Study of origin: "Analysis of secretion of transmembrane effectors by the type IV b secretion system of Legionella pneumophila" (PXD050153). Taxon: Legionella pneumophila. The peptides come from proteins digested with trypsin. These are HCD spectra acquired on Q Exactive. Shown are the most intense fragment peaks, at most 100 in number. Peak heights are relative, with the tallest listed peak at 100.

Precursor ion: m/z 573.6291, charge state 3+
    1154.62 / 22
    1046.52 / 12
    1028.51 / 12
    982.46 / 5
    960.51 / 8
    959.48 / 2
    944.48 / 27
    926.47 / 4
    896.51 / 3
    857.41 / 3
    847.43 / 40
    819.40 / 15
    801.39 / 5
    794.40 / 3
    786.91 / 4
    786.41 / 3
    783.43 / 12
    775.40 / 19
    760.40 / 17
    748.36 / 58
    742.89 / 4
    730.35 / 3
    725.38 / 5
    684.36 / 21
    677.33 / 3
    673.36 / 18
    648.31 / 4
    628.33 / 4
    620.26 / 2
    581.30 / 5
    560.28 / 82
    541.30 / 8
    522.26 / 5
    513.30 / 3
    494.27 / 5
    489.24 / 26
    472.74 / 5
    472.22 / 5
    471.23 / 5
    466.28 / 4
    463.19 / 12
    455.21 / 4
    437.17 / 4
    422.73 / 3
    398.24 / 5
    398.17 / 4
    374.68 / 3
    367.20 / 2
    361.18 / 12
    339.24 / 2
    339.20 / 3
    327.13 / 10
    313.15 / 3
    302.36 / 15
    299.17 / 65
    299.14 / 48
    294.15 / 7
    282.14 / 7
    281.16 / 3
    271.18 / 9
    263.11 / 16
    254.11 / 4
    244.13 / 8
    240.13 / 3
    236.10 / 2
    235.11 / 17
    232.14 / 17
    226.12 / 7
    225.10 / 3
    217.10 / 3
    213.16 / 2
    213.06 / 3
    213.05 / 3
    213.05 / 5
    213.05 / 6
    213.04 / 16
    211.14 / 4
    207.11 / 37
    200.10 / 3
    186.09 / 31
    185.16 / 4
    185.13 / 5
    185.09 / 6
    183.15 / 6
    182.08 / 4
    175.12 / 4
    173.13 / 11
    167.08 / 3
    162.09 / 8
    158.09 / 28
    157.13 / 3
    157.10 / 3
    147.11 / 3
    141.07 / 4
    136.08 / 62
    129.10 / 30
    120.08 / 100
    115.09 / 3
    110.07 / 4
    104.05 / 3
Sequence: FSSDKPLPSSIAQEGR (almost certain)
Mods: none | Calculated monoisotopic mass: 1717.8635 Da | Error: +1.1 ppm | Share of listed intensity explained: 48% | Backbone bonds with an ion: 13 of 15 | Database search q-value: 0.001 | From protein: Polysaccharide ABC transporter, ATP binding protein (lpg0773, Q5ZXF8) | Residues: 46-61 | Organism: Legionella pneumophila | Observed mass: 1717.865 Da
Interpreted peaks: 120.08: immonium F; 560.28: y5; 847.43: y8; 207.11: a2; 158.09: y1-NH3; 944.48: y9; 489.24: y4; 1154.62: y11; 775.40: b7; 673.36: y6; 232.14: y2; 760.40: y7; 235.11: b2; 1028.51: b10-H2O; 361.18: y3; 1046.52: b10; 244.13: internal-DK; 294.15: a3; 183.15: internal-PL-CO; 185.09: internal-PS; 472.22: y4-NH3; 471.23: y4-H2O; 185.13: internal-IA; 472.74: y9++; 211.14: internal-PL; 742.89: y14++; 175.12: y1; 437.17: b4; 786.91: y15++ iso1; 926.47: y9-H2O; 200.10: internal-AQ; 786.41: y15++; 157.10: internal-PS-CO; 217.10: b2-H2O; 167.08: internal-PS-H2O; 157.13: internal-IA-CO; 339.24: internal-KPL; 959.48: b9
Probable co-eluting peptide: NAIVPEVEM[+15.9949]K (2+), giving 147.11: y1; 186.09: b2; 299.17: b3; 398.24: b4; 522.26: y4; 748.36: y6; 960.51: y8